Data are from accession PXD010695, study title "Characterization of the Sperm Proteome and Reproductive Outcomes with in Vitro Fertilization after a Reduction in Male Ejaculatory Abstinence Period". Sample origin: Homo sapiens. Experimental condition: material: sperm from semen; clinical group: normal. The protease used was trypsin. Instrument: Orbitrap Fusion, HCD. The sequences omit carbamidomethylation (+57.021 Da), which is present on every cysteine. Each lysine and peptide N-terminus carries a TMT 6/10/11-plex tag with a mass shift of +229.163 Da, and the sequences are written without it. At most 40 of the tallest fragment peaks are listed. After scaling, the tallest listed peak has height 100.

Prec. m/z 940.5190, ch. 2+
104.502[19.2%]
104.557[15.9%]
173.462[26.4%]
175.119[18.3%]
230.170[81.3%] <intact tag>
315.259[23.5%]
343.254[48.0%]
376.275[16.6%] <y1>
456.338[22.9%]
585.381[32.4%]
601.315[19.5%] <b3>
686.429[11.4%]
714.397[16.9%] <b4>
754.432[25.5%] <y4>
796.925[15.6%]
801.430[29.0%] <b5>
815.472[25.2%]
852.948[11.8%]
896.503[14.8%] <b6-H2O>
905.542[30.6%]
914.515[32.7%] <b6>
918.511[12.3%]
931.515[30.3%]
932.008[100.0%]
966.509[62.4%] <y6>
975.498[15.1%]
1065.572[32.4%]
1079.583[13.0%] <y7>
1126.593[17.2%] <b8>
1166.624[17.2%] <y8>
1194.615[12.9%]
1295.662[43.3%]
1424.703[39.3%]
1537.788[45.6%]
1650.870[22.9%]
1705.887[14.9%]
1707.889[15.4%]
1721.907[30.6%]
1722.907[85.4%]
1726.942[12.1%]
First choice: ENQLSLPDQSYK
Probability correct: 0.90
Other contenders: none close
Theoretical neutral mass: 1879.0093 Da
Matched intensity: 30%
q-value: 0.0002
Source protein: Fibrous sheath-interacting protein 2 (FSIP2, Q5CZC0)
Precursor neutral mass: 1879.023 Da
Residues the ladder does not order: E1-Q3, P7-D8, Q9-Y11